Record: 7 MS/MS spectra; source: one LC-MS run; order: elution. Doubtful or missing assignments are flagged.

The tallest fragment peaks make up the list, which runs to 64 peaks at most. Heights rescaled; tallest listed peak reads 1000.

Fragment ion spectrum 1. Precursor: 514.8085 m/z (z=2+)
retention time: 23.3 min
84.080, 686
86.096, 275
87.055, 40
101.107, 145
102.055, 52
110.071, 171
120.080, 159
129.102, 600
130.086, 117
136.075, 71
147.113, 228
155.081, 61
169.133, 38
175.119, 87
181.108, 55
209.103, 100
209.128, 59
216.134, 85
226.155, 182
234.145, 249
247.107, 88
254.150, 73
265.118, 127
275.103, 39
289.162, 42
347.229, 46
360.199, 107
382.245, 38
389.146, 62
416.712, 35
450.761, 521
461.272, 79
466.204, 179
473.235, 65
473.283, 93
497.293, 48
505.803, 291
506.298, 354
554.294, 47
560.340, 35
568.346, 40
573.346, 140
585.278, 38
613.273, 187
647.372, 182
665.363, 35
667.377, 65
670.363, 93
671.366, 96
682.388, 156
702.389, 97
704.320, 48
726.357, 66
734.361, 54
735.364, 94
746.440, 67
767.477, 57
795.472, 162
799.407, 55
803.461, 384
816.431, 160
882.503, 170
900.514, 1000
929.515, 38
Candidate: KPGVSVNLSK
Chance of being right: 0.99
Not ruled out: none found
What each peak is:
84.080, 686 <imm K-NH3>
86.096, 275 <imm L/I>
87.055, 40 <imm N>
101.107, 145 <a1>
102.055, 52 <unassigned>
110.071, 171 <unassigned>
120.080, 159 <unassigned>
129.102, 600 <y1-H2O>
130.086, 117 <y1-NH3>
136.075, 71 <unassigned>
147.113, 228 <y1>
155.081, 61 <int(PG)>
169.133, 38 <unassigned>
175.119, 87 <unassigned>
181.108, 55 <unassigned>
209.103, 100 <unassigned>
209.128, 59 <b2-NH3>
216.134, 85 <y2-H2O>
226.155, 182 <b2>
234.145, 249 <y2>
247.107, 88 <unassigned>
254.150, 73 <int(PGV)>
265.118, 127 <unassigned>
275.103, 39 <unassigned>
289.162, 42 <unassigned>
347.229, 46 <y3>
360.199, 107 <unassigned>
382.245, 38 <b4>
389.146, 62 <unassigned>
416.712, 35 <unassigned>
450.761, 521 <y9++>
461.272, 79 <y4>
466.204, 179 <unassigned>
473.235, 65 <unassigned>
473.283, 93 <unassigned>
497.293, 48 <unassigned>
505.803, 291 <prec-H2O++>
506.298, 354 <prec-NH3++>
554.294, 47 <int(PGVSVN)>
560.340, 35 <y5>
568.346, 40 <b6>
573.346, 140 <unassigned>
585.278, 38 <unassigned>
613.273, 187 <unassigned>
647.372, 182 <y6>
665.363, 35 <b7-NH3>
667.377, 65 <unassigned>
670.363, 93 <unassigned>
671.366, 96 <unassigned>
682.388, 156 <b7>
702.389, 97 <unassigned>
704.320, 48 <unassigned>
726.357, 66 <unassigned>
734.361, 54 <unassigned>
735.364, 94 <unassigned>
746.440, 67 <y7>
767.477, 57 <a8>
795.472, 162 <b8>
799.407, 55 <unassigned>
803.461, 384 <y8>
816.431, 160 <unassigned>
882.503, 170 <b9>
900.514, 1000 <y9>
929.515, 38 <unassigned>

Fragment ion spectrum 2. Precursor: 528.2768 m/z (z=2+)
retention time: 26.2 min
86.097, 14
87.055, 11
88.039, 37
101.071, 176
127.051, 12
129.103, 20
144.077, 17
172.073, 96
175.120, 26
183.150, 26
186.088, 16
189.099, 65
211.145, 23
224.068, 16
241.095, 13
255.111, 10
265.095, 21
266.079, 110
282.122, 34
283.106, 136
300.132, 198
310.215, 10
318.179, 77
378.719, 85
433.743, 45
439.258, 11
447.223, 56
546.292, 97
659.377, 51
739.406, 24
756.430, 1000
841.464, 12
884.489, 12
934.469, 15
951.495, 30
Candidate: NGQPIVEE(me)R
Chance of being right: 0.85
Not ruled out: something else [0.15]
What each peak is:
86.097, 14 <imm L/I>
87.055, 11 <a1>
88.039, 37 <unassigned>
101.071, 176 <imm Q>
127.051, 12 <unassigned>
129.103, 20 <unassigned>
144.077, 17 <a2>
172.073, 96 <b2>
175.120, 26 <y1>
183.150, 26 <int(PI-CO)>
186.088, 16 <int(GQ)>
189.099, 65 <unassigned>
211.145, 23 <int(PI)>
224.068, 16 <unassigned>
241.095, 13 <unassigned>
255.111, 10 <unassigned>
265.095, 21 <unassigned>
266.079, 110 <unassigned>
282.122, 34 <b3-H2O>
283.106, 136 <b3-NH3>
300.132, 198 <b3>
310.215, 10 <int(PIV)>
318.179, 77 <y2>
378.719, 85 <y6++>
433.743, 45 <y7-H2O++>
439.258, 11 <int(PIVE)>
447.223, 56 <y3>
546.292, 97 <y4>
659.377, 51 <y5>
739.406, 24 <y6-NH3>
756.430, 1000 <y6>
841.464, 12 <unassigned>
884.489, 12 <y7>
934.469, 15 <unassigned>
951.495, 30 <unassigned>

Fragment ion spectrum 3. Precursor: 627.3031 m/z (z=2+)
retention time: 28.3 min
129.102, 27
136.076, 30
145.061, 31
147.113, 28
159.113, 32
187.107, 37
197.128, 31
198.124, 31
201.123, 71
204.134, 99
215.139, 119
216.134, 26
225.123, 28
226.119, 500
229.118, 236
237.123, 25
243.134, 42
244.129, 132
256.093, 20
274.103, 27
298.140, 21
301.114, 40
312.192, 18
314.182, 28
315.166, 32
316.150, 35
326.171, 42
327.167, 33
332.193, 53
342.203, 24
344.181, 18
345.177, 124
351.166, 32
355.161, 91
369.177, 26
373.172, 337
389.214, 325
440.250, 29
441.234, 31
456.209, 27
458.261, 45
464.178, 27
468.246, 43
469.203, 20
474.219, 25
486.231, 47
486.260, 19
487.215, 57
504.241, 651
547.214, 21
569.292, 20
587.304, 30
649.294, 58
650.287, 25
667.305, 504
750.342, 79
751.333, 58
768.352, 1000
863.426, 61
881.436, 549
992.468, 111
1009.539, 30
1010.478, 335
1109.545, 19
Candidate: GSVEITYN(deam)GQGK
Chance of being right: 0.99
Not ruled out: none found
What each peak is:
129.102, 27 <y1-H2O>
136.076, 30 <imm Y>
145.061, 31 <b2>
147.113, 28 <y1>
159.113, 32 <unassigned>
187.107, 37 <y2-NH3>
197.128, 31 <int(IT-H2O)>
198.124, 31 <unassigned>
201.123, 71 <int(VE-CO)>
204.134, 99 <y2>
215.139, 119 <int(IT)>
216.134, 26 <a3>
225.123, 28 <int(EI-H2O)>
226.119, 500 <b3-H2O>
229.118, 236 <int(VE)>
237.123, 25 <unassigned>
243.134, 42 <int(EI)>
244.129, 132 <b3>
256.093, 20 <unassigned>
274.103, 27 <unassigned>
298.140, 21 <int(SVE-H2O)>
301.114, 40 <int(N(deam)GQ)>
312.192, 18 <unassigned>
314.182, 28 <y3-H2O>
315.166, 32 <y3-NH3>
316.150, 35 <int(SVE)>
326.171, 42 <int(EIT-H2O)>
327.167, 33 <unassigned>
332.193, 53 <y3>
342.203, 24 <int(VEI)>
344.181, 18 <int(EIT)>
345.177, 124 <a4>
351.166, 32 <unassigned>
355.161, 91 <b4-H2O>
369.177, 26 <unassigned>
373.172, 337 <b4>
389.214, 325 <y4>
440.250, 29 <unassigned>
441.234, 31 <unassigned>
456.209, 27 <unassigned>
458.261, 45 <a5>
464.178, 27 <int(YN(deam)GQ)>
468.246, 43 <b5-H2O>
469.203, 20 <unassigned>
474.219, 25 <unassigned>
486.231, 47 <unassigned>
486.260, 19 <b5>
487.215, 57 <y5-NH3>
504.241, 651 <y5>
547.214, 21 <unassigned>
569.292, 20 <b6-H2O>
587.304, 30 <b6>
649.294, 58 <unassigned>
650.287, 25 <unassigned>
667.305, 504 <y6>
750.342, 79 <y7-H2O>
751.333, 58 <y7-NH3>
768.352, 1000 <y7>
863.426, 61 <y8-H2O>
881.436, 549 <y8>
992.468, 111 <y9-H2O>
1009.539, 30 <unassigned>
1010.478, 335 <y9>
1109.545, 19 <y10>

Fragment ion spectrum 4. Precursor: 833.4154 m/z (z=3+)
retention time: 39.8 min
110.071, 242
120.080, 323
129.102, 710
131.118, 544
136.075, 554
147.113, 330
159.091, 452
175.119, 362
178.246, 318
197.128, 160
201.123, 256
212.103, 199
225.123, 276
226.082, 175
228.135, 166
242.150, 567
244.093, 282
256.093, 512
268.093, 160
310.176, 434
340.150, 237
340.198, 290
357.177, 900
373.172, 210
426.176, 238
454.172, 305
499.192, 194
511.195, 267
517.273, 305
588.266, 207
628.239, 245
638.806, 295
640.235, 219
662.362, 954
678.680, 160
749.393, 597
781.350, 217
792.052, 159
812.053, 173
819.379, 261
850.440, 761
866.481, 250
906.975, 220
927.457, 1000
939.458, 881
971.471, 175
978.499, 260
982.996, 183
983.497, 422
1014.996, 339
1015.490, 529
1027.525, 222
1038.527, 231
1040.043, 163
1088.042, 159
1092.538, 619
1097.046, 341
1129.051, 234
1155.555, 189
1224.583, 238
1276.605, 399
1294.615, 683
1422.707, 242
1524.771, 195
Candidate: LQDLSGLM(ox)TTKW(ox)NQTSPYNLR
Chance of being right: 0.90
Not ruled out: none found
What each peak is:
110.071, 242 <unassigned>
120.080, 323 <unassigned>
129.102, 710 <unassigned>
131.118, 544 <unassigned>
136.075, 554 <imm Y>
147.113, 330 <unassigned>
159.091, 452 <imm W>
175.119, 362 <y1>
178.246, 318 <unassigned>
197.128, 160 <unassigned>
201.123, 256 <unassigned>
212.103, 199 <unassigned>
225.123, 276 <b2-NH3>
226.082, 175 <unassigned>
228.135, 166 <unassigned>
242.150, 567 <b2>
244.093, 282 <unassigned>
256.093, 512 <unassigned>
268.093, 160 <unassigned>
310.176, 434 <unassigned>
340.150, 237 <b3-NH3>
340.198, 290 <unassigned>
357.177, 900 <b3>
373.172, 210 <int(DLSG)>
426.176, 238 <unassigned>
454.172, 305 <unassigned>
499.192, 194 <unassigned>
511.195, 267 <unassigned>
517.273, 305 <unassigned>
588.266, 207 <unassigned>
628.239, 245 <unassigned>
638.806, 295 <y10-H2O++>
640.235, 219 <unassigned>
662.362, 954 <y5>
678.680, 160 <unassigned>
749.393, 597 <y6>
781.350, 217 <unassigned>
792.052, 159 <unassigned>
812.053, 173 <unassigned>
819.379, 261 <unassigned>
850.440, 761 <y7>
866.481, 250 <unassigned>
906.975, 220 <unassigned>
927.457, 1000 <unassigned>
939.458, 881 <unassigned>
971.471, 175 <y16++>
978.499, 260 <y8>
982.996, 183 <y17-CH4SO++>
983.497, 422 <y17-CH4SO++ 13C>
1014.996, 339 <y17++>
1015.490, 529 <y17++ 13C>
1027.525, 222 <unassigned>
1038.527, 231 <unassigned>
1040.043, 163 <unassigned>
1088.042, 159 <unassigned>
1092.538, 619 <y9>
1097.046, 341 <y19-CH4SO++>
1129.051, 234 <y19++>
1155.555, 189 <unassigned>
1224.583, 238 <unassigned>
1276.605, 399 <y10-H2O>
1294.615, 683 <y10>
1422.707, 242 <y11>
1524.771, 195 <unassigned>

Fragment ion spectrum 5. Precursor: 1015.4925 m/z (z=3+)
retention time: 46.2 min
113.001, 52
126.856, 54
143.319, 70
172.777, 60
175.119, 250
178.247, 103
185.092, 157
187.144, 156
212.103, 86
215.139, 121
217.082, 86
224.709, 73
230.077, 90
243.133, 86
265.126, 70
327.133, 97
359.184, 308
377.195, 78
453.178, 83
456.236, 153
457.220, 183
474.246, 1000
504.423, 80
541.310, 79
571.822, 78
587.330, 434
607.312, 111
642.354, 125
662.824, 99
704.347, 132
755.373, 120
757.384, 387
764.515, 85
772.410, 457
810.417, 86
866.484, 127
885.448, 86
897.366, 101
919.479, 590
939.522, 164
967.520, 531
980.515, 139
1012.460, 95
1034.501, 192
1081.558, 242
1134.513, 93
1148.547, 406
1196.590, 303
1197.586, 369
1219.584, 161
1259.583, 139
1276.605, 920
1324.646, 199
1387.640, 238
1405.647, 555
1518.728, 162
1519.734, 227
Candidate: TDGLVRDPINDQTTLEGANDFGQLPW(ox)R
Chance of being right: 0.70
Not ruled out: something else [0.30]
What each peak is:
113.001, 52 <unassigned>
126.856, 54 <unassigned>
143.319, 70 <unassigned>
172.777, 60 <unassigned>
175.119, 250 <y1>
178.247, 103 <unassigned>
185.092, 157 <unassigned>
187.144, 156 <int(TL-CO)>
212.103, 86 <unassigned>
215.139, 121 <int(TL)>
217.082, 86 <b2>
224.709, 73 <unassigned>
230.077, 90 <int(ND)>
243.133, 86 <int(LE)>
265.126, 70 <unassigned>
327.133, 97 <unassigned>
359.184, 308 <y2-H2O>
377.195, 78 <y2>
453.178, 83 <unassigned>
456.236, 153 <y3-H2O>
457.220, 183 <y3-NH3>
474.246, 1000 <y3>
504.423, 80 <unassigned>
541.310, 79 <unassigned>
571.822, 78 <unassigned>
587.330, 434 <y4>
607.312, 111 <unassigned>
642.354, 125 <b6>
662.824, 99 <b12++>
704.347, 132 <b13-H2O++>
755.373, 120 <unassigned>
757.384, 387 <b7>
764.515, 85 <unassigned>
772.410, 457 <y6>
810.417, 86 <unassigned>
866.484, 127 <unassigned>
885.448, 86 <unassigned>
897.366, 101 <unassigned>
919.479, 590 <y7>
939.522, 164 <a9>
967.520, 531 <b9>
980.515, 139 <unassigned>
1012.460, 95 <unassigned>
1034.501, 192 <y8>
1081.558, 242 <b10>
1134.513, 93 <unassigned>
1148.547, 406 <y9>
1196.590, 303 <b11>
1197.586, 369 <b11 13C>
1219.584, 161 <y10>
1259.583, 139 <y11-NH3>
1276.605, 920 <y11>
1324.646, 199 <b12>
1387.640, 238 <y12-H2O>
1405.647, 555 <y12>
1518.728, 162 <y13>
1519.734, 227 <y13 13C>

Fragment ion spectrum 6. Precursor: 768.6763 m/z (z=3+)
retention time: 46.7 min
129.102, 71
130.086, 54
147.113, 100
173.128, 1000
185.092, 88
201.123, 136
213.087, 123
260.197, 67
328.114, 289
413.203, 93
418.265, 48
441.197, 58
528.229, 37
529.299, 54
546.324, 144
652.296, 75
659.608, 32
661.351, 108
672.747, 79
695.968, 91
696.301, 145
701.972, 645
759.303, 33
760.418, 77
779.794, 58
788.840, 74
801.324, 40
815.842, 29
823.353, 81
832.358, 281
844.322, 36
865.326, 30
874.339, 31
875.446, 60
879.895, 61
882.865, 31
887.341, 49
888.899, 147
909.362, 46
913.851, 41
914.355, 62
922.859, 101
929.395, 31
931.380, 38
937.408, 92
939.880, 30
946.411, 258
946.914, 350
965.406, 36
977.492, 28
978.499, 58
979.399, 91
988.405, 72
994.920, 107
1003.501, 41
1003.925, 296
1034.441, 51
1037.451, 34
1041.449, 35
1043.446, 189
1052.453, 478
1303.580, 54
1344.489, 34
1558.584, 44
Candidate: SLPDDISSADYVQDVDQSALK plus a calcium ion in place of two protons (+37.947 Da), site not determined
Chance of being right: 0.90
Not ruled out: none found
What each peak is:
129.102, 71 <y1-H2O>
130.086, 54 <y1-NH3>
147.113, 100 <y1>
173.128, 1000 <a2>
185.092, 88 <int(PD-CO)>
201.123, 136 <b2>
213.087, 123 <int(PD)>
260.197, 67 <y2>
328.114, 289 <int(PDD)>
413.203, 93 <b4>
418.265, 48 <y4>
441.197, 58 <int(LPDD)>
528.229, 37 <b5>
529.299, 54 <y5-NH3>
546.324, 144 <y5>
652.296, 75 <y11++>
659.608, 32 <unassigned>
661.351, 108 <y6>
672.747, 79 <unassigned>
695.968, 91 <unassigned>
696.301, 145 <unassigned>
701.972, 645 <y19+++>
759.303, 33 <unassigned>
760.418, 77 <y7>
779.794, 58 <unassigned>
788.840, 74 <y14++>
801.324, 40 <unassigned>
815.842, 29 <unassigned>
823.353, 81 <y15-H2O++>
832.358, 281 <y15++>
844.322, 36 <unassigned>
865.326, 30 <unassigned>
874.339, 31 <unassigned>
875.446, 60 <unassigned>
879.895, 61 <y16-H2O++>
882.865, 31 <unassigned>
887.341, 49 <unassigned>
888.899, 147 <y16++>
909.362, 46 <unassigned>
913.851, 41 <unassigned>
914.355, 62 <unassigned>
922.859, 101 <unassigned>
929.395, 31 <unassigned>
931.380, 38 <unassigned>
937.408, 92 <y17-H2O++>
939.880, 30 <unassigned>
946.411, 258 <y17++>
946.914, 350 <y17++ 13C>
965.406, 36 <unassigned>
977.492, 28 <unassigned>
978.499, 58 <unassigned>
979.399, 91 <unassigned>
988.405, 72 <unassigned>
994.920, 107 <y18-H2O++>
1003.501, 41 <unassigned>
1003.925, 296 <y18++>
1034.441, 51 <unassigned>
1037.451, 34 <unassigned>
1041.449, 35 <y9>
1043.446, 189 <y19-H2O++>
1052.453, 478 <y19++>
1303.580, 54 <y11>
1344.489, 34 <unassigned>
1558.584, 44 <unassigned>

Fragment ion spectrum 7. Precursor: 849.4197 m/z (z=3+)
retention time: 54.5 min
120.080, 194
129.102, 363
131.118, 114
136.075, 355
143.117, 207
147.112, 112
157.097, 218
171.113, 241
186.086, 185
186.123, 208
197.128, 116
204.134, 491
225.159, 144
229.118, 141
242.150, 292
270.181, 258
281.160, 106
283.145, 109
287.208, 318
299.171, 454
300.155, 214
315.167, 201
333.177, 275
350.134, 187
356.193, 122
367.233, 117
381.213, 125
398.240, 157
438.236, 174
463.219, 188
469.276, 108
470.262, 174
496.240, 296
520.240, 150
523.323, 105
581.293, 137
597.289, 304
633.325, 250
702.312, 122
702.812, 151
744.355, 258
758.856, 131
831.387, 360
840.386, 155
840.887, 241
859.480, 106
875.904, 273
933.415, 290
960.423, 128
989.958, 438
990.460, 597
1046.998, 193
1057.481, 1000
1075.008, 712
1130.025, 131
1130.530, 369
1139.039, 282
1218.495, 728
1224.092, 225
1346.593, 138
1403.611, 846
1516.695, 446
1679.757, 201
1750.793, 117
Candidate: unidentified

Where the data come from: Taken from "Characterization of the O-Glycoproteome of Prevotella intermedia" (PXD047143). The biological material was derived from Prevotella intermedia ATCC 25611 = DSM 20706. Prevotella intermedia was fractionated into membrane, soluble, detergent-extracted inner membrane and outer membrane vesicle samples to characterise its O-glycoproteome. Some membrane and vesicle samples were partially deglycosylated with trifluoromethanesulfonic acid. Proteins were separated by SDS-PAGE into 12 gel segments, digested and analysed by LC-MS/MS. Sample conditions: strain: ATCC 25611. The peptides result from digestion with trypsin. Mass spectrometer: Orbitrap Fusion Lumos.